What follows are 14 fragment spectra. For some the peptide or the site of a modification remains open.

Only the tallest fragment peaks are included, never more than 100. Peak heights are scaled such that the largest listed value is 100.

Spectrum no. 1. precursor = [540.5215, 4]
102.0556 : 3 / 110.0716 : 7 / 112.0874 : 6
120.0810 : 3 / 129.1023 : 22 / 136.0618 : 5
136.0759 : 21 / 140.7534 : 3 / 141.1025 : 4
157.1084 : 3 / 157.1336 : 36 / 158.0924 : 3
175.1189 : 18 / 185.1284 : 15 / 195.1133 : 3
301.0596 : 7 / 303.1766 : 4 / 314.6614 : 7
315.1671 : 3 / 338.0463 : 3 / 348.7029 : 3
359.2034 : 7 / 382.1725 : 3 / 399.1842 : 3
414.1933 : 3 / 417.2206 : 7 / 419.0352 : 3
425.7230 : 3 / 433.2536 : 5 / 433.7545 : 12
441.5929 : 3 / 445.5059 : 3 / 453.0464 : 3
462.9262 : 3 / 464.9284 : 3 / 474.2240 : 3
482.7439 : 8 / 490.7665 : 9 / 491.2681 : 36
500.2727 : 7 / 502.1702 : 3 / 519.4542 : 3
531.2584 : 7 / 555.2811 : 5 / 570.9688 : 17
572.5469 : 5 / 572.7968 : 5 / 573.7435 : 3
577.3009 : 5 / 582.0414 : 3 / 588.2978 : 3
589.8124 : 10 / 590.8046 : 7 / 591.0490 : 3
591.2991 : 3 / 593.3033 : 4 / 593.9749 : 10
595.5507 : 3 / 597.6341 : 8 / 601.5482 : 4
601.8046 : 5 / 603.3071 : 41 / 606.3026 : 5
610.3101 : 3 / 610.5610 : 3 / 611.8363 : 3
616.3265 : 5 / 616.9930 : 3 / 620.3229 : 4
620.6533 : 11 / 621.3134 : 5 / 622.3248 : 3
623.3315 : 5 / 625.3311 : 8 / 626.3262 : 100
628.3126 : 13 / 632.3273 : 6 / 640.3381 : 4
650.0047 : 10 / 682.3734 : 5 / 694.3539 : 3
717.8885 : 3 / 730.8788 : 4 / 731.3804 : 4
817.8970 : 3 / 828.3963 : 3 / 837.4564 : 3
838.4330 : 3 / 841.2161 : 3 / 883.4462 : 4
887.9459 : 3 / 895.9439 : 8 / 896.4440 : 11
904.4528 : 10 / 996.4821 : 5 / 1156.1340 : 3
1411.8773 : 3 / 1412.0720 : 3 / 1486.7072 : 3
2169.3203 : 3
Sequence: LAPS[Phospho]PARPRHPAEAPNNGAR - confident, 99%
Elemental formula: C88H144N33O29P; Share of listed intensity explained: 21%; Species: Homo sapiens
Identified fragments:
  157.1336 a2
  175.1189 y1
  570.9688 y16+++
  185.1284 b2
  628.3126 y6
  531.2584 y5
  110.0716 immonium H
  314.6614 y6++
  417.2206 y4
  112.0874 immonium R-NH3
  996.4821 y10
  303.1766 y3
  828.3963 y8
  315.1671 y6++ iso1
  102.0556 immonium E
  157.1084 y1-H2O
  158.0924 y1-NH3

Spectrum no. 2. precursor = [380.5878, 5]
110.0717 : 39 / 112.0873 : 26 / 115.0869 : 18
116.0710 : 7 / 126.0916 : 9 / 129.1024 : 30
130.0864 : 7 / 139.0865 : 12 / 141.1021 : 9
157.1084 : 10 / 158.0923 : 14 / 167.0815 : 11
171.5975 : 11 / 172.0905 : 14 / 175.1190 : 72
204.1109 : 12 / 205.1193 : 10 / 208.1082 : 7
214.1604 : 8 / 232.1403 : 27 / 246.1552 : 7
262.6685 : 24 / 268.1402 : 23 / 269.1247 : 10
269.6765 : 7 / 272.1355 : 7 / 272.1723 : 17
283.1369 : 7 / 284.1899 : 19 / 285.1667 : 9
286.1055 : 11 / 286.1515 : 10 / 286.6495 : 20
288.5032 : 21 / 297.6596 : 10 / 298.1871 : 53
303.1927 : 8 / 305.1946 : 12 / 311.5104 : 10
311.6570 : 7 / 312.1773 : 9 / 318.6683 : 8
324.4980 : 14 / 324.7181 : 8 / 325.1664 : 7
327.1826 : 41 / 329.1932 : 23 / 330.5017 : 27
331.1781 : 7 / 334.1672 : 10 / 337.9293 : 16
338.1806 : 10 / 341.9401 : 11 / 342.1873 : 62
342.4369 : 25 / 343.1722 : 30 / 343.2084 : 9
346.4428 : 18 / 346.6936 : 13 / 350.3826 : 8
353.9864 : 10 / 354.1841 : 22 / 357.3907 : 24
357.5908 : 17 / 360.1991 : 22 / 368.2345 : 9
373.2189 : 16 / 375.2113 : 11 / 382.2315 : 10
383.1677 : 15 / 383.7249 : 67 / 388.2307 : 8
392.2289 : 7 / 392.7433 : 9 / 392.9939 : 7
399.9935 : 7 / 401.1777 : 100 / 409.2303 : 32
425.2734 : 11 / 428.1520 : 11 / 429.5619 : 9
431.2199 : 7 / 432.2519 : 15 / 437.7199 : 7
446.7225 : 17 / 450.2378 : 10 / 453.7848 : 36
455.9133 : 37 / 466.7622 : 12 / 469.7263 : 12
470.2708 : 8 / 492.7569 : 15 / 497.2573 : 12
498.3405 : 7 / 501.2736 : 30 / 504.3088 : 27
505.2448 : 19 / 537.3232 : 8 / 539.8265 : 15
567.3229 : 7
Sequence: ERDQRPSS[Phospho]PIRHQGR - probable, 90%; alternatively ERDQRPS[Phospho]SPIRHQGR - unlikely, 10%
The fragments leave the site open.
Elemental formula: C73H124N31O27P; Share of listed intensity explained: 41%; Species: Homo sapiens
Identified fragments (first sequence):
  401.1777 b3
  175.1190 y1
  383.7249 y6++
  342.1873 y3-H2O
  327.1826 y5++
  110.0717 immonium H
  343.1722 b5++
  232.1403 y2
  504.3088 internal PIRH
  112.0873 immonium R-NH3
  268.1402 b2-H2O
  360.1991 y3
  288.5032 y7+++
  383.1677 b3-H2O
  432.2519 y7++
  172.0905 y3-NH3++
  158.0923 y1-NH3
  497.2573 y4
  469.7263 b8-H3PO4++
  466.7622 y8-H3PO4++
  375.2113 y6-NH3++
  334.1672 b5-H2O++
  269.1247 b2-NH3
  286.1515 b2
  157.1084 y1-H2O
  318.6683 y5-NH3++

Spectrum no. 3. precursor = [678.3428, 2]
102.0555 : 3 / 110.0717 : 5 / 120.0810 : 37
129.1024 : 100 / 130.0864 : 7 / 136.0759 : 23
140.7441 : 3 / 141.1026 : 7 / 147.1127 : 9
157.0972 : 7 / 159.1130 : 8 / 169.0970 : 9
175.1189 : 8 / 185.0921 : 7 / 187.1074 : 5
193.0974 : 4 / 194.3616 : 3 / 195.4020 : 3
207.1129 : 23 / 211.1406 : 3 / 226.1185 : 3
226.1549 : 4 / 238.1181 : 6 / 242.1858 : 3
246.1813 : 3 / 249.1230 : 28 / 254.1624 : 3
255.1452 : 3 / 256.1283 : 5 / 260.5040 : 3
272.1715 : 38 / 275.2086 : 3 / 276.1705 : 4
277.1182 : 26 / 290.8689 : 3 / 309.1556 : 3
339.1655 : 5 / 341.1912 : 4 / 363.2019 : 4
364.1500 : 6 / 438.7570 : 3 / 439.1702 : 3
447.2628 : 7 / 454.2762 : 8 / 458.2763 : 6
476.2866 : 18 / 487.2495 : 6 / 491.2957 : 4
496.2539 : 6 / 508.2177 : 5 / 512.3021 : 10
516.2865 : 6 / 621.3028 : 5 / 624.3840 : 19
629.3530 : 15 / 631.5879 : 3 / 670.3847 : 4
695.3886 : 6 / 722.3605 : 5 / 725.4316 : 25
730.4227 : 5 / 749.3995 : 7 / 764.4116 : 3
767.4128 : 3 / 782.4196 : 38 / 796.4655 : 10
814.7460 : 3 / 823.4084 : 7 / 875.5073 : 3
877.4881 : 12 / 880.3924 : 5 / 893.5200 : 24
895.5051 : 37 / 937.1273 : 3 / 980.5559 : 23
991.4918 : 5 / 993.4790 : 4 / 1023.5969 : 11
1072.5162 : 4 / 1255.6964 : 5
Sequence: SFKLSGFS[Phospho]FKK - probable, 95%
Elemental formula: C62H95N14O18P; Share of listed intensity explained: 43%; Species: Homo sapiens
Identified fragments:
  129.1024 y1-H2O
  782.4196 y7-H3PO4
  895.5051 y8-H3PO4
  120.0810 immonium F
  207.1129 a2
  476.2866 b4
  629.3530 p-H3PO4++
  1023.5969 y9-H3PO4
  512.3021 y9-H3PO4++
  147.1127 y1
  130.0864 y1-NH3
  749.3995 b7-H2O
  458.2763 b4-H2O
  695.3886 y6-H3PO4
  880.3924 y7
  491.2957 y4-H3PO4
  363.2019 b3
  993.4790 y8
  767.4128 b7
  275.2086 y2

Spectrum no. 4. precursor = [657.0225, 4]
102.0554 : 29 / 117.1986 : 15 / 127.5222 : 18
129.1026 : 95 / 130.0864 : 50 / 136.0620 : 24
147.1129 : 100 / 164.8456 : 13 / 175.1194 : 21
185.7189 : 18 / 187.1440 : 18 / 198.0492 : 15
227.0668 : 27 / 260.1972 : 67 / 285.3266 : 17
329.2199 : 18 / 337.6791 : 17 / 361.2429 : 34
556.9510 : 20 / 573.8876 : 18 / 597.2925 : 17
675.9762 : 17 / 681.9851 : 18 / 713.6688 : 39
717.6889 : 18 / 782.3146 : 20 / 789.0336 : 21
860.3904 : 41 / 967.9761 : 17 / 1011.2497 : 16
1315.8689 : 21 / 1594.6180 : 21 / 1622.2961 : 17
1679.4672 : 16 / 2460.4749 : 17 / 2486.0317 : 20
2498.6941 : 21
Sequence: unassigned

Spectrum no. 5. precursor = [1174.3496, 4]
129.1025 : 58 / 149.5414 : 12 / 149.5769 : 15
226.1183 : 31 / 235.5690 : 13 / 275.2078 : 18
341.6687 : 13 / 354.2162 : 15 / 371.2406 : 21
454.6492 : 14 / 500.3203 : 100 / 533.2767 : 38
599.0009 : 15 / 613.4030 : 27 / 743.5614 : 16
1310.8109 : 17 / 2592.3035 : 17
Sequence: no confident match

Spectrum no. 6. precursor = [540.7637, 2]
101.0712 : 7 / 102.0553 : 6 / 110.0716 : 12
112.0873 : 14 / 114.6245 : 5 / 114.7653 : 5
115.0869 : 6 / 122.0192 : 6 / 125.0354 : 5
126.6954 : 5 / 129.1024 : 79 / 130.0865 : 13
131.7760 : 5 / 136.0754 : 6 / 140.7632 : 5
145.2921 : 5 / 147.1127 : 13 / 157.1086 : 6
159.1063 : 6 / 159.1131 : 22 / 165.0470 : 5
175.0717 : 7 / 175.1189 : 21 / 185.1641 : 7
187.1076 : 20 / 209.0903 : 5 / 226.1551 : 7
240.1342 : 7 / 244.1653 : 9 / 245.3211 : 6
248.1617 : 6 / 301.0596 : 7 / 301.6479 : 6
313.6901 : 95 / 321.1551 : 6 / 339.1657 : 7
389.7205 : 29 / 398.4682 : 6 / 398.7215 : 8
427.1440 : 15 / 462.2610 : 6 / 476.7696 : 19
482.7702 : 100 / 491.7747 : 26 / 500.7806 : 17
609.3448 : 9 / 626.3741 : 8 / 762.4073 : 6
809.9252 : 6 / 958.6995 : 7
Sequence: no peptide assigned

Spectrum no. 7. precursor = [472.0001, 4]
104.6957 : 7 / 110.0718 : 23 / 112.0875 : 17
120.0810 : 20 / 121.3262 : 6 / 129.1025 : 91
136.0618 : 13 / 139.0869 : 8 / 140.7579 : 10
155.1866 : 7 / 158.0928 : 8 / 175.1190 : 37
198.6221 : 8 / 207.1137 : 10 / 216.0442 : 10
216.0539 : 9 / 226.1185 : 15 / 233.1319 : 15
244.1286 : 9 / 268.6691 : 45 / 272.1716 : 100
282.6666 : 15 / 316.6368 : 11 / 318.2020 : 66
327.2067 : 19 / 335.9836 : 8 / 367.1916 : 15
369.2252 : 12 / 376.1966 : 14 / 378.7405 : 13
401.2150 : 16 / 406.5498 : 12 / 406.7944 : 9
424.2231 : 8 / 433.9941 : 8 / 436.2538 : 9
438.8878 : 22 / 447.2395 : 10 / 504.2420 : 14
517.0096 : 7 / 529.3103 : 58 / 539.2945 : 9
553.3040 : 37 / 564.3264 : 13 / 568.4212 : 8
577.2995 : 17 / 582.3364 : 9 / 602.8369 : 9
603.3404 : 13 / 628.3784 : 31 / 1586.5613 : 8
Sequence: no peptide assigned

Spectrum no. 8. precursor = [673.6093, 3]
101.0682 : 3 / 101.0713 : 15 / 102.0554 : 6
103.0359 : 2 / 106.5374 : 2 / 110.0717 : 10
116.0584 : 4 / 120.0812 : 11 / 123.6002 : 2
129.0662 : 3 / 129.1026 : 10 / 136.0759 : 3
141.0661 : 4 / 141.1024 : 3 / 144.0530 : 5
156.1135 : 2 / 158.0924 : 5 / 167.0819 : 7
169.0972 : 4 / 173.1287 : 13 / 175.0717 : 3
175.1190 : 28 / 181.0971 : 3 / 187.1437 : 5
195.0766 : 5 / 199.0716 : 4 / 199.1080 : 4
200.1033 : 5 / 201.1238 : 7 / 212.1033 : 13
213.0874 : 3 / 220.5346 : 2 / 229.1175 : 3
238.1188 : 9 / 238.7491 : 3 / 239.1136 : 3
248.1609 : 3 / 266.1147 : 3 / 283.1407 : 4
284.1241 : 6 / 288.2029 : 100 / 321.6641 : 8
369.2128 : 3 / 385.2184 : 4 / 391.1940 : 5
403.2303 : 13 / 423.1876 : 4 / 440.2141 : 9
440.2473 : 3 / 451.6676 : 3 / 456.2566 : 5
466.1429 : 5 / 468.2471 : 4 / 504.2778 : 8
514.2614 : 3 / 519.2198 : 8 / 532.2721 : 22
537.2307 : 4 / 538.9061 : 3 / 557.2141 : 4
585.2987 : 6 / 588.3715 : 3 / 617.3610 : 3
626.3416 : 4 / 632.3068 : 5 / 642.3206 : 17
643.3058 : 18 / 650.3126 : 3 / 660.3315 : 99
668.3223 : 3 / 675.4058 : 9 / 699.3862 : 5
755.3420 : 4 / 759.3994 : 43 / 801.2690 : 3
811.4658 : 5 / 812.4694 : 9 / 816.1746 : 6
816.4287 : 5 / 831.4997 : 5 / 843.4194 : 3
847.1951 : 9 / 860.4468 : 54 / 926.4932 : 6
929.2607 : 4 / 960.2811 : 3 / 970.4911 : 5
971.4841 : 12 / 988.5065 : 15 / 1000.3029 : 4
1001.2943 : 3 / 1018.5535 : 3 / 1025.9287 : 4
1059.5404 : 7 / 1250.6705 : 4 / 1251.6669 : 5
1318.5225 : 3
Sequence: no peptide assigned

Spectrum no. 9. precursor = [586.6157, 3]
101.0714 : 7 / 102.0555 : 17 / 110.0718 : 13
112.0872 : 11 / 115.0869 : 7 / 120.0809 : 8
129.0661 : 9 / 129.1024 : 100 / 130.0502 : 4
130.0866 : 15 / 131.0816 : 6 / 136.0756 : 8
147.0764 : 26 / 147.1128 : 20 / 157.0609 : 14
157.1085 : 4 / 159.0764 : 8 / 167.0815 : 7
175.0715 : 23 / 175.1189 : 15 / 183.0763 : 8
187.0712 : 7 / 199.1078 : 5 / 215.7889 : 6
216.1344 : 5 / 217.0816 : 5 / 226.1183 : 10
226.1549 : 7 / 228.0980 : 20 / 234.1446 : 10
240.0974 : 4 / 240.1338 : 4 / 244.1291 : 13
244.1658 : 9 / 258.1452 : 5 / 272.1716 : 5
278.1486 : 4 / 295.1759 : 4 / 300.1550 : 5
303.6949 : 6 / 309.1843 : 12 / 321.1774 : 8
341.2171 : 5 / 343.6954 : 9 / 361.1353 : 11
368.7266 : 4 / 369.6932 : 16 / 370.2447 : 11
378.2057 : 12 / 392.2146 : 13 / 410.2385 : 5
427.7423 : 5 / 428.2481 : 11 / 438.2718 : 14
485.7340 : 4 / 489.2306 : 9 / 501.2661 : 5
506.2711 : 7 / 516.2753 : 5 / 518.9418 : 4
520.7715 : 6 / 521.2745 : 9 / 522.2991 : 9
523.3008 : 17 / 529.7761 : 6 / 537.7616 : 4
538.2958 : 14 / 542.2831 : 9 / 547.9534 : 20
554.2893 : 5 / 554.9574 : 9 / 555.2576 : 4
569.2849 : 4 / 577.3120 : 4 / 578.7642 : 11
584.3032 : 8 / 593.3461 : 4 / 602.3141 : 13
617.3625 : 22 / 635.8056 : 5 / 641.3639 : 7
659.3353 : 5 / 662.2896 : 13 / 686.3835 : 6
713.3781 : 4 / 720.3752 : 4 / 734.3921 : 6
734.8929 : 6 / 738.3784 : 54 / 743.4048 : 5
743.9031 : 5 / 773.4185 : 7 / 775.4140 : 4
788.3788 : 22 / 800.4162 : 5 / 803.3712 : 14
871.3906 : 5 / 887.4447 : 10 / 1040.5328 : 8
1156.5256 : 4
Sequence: SSADKIGEVSS[Phospho]PKASSK - confident, 98%
Elemental formula: C69H121N20O31P; Share of listed intensity explained: 46%; Species: Homo sapiens
Identified fragments:
  129.1024 y1-H2O
  147.0764 a2
  175.0715 b2
  617.3625 y6
  788.3788 b8
  147.1128 y1
  228.0980 b3-H2O
  102.0555 immonium E
  130.0866 y1-NH3
  157.0609 b2-H2O
  392.2146 y4
  602.3141 b6
  309.1843 y6++
  361.1353 b4
  428.2481 internal ADKI
  578.7642 y11++
  887.4447 b9
  234.1446 y2
  343.6954 y7-H3PO4++
  489.2306 b5
  321.1774 y3
  584.3032 b6-H2O
  773.4185 y8-H3PO4
  529.7761 y11-H3PO4++
  686.3835 y7-H3PO4
  743.9031 y15-H3PO4++ iso1
  300.1550 internal IGE
  501.2661 y10-H3PO4++
  659.3353 b7
  743.4048 y15-H3PO4++
  216.1344 y2-H2O
  871.3906 y8
  1156.5256 y11
  485.7340 y9++

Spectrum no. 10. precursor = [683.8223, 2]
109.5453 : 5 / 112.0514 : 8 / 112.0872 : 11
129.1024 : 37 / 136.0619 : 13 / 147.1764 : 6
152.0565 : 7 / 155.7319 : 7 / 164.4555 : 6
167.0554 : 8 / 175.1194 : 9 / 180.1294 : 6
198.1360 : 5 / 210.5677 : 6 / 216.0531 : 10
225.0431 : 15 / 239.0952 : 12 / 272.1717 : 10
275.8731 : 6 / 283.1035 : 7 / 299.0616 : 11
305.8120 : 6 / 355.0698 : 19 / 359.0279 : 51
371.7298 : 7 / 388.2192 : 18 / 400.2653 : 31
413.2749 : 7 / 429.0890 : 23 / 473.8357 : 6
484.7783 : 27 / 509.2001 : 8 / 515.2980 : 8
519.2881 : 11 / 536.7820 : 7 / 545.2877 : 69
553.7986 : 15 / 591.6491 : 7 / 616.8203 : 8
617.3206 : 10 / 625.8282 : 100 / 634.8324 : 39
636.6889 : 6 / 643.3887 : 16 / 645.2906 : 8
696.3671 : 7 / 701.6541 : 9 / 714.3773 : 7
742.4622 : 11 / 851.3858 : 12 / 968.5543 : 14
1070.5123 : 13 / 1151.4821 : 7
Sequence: SGSS[Phospho]PEVKDKPR - probable, 90%; alternatively S[Phospho]GSSPEVKDKPR - unlikely, 5%
The fragments leave the site open.
Elemental formula: C53H92N17O23P; Share of listed intensity explained: 24%; Species: Homo sapiens
Identified fragments (first sequence):
  634.8324 p-H3PO4++
  400.2653 y3
  484.7783 y8++
  643.3887 y5
  968.5543 y8
  112.0872 immonium R-NH3
  742.4622 y6
  519.2881 y9-H3PO4++
  272.1717 y2
  175.1194 y1
  515.2980 y4
  371.7298 y6++

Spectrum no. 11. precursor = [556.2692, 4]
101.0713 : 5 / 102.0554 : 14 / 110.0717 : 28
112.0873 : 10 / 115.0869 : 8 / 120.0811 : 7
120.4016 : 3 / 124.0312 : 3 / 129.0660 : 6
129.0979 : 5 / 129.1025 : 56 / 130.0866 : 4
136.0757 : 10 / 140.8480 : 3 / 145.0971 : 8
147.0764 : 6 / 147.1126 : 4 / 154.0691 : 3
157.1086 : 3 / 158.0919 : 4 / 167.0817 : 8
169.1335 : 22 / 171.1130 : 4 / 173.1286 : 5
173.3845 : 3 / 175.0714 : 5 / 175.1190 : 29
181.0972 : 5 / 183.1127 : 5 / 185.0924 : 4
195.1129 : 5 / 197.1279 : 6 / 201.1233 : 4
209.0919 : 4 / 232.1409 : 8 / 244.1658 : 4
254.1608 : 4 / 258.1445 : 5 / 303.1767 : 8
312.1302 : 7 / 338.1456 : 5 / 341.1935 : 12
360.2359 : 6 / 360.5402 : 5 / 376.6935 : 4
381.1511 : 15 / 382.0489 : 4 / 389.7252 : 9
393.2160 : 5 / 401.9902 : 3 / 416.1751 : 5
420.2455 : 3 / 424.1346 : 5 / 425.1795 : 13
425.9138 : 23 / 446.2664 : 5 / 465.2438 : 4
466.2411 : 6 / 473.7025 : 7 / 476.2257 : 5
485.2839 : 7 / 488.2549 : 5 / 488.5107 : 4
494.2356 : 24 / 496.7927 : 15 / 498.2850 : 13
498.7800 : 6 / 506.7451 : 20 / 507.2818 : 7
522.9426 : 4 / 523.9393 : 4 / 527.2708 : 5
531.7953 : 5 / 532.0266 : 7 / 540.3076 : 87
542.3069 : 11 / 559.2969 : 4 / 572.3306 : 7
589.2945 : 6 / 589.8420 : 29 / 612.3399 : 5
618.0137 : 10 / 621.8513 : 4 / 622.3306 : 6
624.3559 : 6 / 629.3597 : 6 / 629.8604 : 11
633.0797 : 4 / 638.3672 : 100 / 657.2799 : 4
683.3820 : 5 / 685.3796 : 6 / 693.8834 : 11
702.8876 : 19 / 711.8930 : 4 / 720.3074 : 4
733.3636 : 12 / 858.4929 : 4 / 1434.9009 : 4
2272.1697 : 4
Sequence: SSHS[Phospho]IKEPVSTLHRLS[Phospho]QR - probable, 95%
Elemental formula: C87H150N30O34P2; Share of listed intensity explained: 53%; Species: Homo sapiens
Identified fragments:
  638.3672 y11-H3PO4++
  540.3076 y9-H3PO4++
  589.8420 y10-H3PO4++
  175.1190 y1
  110.0717 immonium H
  494.2356 b5-H3PO4
  169.1335 internal PV-CO
  702.8876 y12-H3PO4++
  496.7927 y8-H3PO4++
  381.1511 b4-H3PO4
  102.0554 immonium E
  498.2850 internal PVSTL
  425.1795 b7++
  112.0873 immonium R-NH3
  389.7252 y6-H3PO4++
  303.1767 y2
  473.7025 b8++
  485.2839 y4-H3PO4
  312.1302 b3
  589.2945 y9++
  197.1279 internal PV
  147.0764 a2
  622.3306 b6-H3PO4
  446.2664 y7-H3PO4++
  101.0713 immonium Q
  258.1445 internal KE
  175.0714 b2
  416.1751 b7-H2O++
  720.3074 b6
  158.0919 y1-NH3
  157.1086 y1-H2O

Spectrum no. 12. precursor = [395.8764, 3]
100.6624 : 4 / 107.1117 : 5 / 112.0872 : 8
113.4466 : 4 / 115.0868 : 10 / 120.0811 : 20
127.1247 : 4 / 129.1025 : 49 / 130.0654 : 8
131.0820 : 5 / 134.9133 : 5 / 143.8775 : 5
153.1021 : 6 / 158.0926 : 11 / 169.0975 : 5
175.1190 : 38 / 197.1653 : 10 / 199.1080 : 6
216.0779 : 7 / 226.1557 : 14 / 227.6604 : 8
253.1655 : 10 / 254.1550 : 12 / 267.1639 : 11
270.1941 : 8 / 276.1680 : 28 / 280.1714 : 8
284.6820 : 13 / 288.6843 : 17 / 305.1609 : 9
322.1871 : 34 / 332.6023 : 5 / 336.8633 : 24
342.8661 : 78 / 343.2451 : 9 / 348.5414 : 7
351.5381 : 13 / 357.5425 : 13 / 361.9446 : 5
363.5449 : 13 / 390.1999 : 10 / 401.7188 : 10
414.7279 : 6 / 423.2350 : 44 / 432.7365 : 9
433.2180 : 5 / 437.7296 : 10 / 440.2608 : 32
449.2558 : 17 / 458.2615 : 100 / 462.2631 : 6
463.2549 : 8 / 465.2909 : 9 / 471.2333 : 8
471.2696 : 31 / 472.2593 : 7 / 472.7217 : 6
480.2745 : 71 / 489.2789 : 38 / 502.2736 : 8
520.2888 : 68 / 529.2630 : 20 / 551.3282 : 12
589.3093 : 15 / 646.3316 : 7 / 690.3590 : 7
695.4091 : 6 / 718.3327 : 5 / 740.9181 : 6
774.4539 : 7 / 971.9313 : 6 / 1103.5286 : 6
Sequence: KIRTS[Phospho]PTFR - probable, 95%; alternatively KIRT[Phospho]SPTFR - unlikely, 5%
The fragments leave the site open.
Elemental formula: C49H85N16O16P; Share of listed intensity explained: 33%; Species: Homo sapiens
Identified fragments (first sequence):
  480.2745 y8-H3PO4++
  520.2888 y4
  423.2350 y3
  175.1190 y1
  322.1871 y2
  120.0811 immonium F
  529.2630 y8++
  589.3093 y5-H3PO4
  284.6820 b5-H3PO4++
  158.0926 y1-NH3
  390.1999 p-NH3+++
  305.1609 y2-NH3
  502.2736 y4-H2O
  112.0872 immonium R-NH3
  690.3590 y6-H3PO4
  472.7217 y7++

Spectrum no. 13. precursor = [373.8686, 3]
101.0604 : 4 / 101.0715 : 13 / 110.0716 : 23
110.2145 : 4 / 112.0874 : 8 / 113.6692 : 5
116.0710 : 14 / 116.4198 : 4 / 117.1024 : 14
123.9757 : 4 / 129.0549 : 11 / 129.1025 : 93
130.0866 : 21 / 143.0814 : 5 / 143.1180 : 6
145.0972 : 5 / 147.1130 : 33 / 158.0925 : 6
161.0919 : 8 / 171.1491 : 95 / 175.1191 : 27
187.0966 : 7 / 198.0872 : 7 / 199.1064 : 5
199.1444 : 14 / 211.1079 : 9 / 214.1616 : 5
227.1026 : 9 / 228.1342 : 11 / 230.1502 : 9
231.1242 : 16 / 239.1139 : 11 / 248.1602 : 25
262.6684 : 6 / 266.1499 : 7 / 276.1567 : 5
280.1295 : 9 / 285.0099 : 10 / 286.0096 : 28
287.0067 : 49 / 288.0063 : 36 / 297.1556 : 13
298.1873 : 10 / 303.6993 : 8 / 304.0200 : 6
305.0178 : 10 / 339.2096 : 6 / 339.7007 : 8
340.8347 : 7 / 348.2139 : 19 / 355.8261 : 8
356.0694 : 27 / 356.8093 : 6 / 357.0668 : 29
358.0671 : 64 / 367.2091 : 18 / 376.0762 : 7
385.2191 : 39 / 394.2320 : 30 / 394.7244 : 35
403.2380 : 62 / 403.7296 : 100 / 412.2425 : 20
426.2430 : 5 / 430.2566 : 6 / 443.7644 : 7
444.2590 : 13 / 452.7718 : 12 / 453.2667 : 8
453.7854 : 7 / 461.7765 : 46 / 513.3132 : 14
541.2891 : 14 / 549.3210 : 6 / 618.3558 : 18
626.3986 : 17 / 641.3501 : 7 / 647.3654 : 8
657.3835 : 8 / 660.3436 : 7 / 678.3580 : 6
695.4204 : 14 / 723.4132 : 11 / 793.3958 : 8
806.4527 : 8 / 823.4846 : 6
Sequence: VVQS[Phospho]IKHTK - confident, 99%
Elemental formula: C46H83N14O16P; Share of listed intensity explained: 37%; Species: Homo sapiens
Identified fragments:
  171.1491 a2
  129.1025 y1-H2O
  461.7765 y8-H3PO4++
  385.2191 y3
  147.1130 y1
  248.1602 y2
  110.0716 immonium H
  130.0866 y1-NH3
  412.2425 y7-H3PO4++
  348.2139 y6-H3PO4++
  367.2091 y3-H2O
  626.3986 y5
  199.1444 b2
  695.4204 y6-H3PO4
  513.3132 y4
  116.0710 y2-NH3++
  101.0715 immonium Q
  230.1502 y2-H2O
  793.3958 y6
  823.4846 y7-H3PO4

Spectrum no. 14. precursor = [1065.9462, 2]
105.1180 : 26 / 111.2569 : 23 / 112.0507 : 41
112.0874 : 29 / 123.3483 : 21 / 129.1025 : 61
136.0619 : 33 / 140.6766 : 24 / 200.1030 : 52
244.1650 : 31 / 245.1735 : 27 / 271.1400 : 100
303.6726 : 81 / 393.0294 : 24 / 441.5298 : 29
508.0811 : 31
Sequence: no reliable match

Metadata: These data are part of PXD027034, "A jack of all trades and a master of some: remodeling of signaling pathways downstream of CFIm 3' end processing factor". The sample material stems from Homo sapiens. Instrument = Q Exactive HF.